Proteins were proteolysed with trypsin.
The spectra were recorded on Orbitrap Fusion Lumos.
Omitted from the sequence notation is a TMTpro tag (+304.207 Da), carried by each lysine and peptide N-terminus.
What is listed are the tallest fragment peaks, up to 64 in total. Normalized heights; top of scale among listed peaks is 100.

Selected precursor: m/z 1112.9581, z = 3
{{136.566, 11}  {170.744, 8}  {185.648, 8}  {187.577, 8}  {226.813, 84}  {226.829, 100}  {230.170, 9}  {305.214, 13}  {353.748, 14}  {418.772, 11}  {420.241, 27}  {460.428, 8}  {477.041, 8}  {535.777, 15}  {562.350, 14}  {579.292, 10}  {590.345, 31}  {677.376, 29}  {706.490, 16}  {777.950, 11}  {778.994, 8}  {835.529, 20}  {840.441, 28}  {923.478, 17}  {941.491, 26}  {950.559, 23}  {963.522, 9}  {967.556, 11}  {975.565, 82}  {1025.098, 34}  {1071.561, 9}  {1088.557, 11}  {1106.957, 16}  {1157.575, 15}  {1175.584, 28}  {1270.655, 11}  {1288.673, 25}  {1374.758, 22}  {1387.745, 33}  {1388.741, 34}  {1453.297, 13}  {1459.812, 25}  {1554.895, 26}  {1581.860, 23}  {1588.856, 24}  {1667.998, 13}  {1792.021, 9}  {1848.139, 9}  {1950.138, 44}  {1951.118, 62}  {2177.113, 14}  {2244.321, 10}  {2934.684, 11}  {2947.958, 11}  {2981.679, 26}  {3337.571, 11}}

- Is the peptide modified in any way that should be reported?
  No.

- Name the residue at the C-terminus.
  K, that is, lysine.

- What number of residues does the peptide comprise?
  The peptide has 22 residues.

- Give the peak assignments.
  y3 = 706.490; y3²⁺ = 353.748; y4 = 835.529; y5 = 950.559; y8 = 1554.895; y8²⁺ = 777.950; y9 = 1667.998; y12 = 1950.138; y12²⁺ = 975.565; y13²⁺ = 1025.098; b1 = 420.241; b3 = 590.345; b4 = 677.376; b5 = 840.441; b6 = 941.491; b7 = 1088.557; b8 = 1175.584; b9 = 1288.673; b10 = 1387.745; b6-H2O = 923.478; b8-H2O = 1157.575; b9-H2O = 1270.655; a3 = 562.350; p-H2O³⁺ = 1106.957; tag ion = 305.214; b10 M+1 = 1388.741

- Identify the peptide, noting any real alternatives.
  {"DGISYTFSIVPNALGKDDEVRK": 0.99}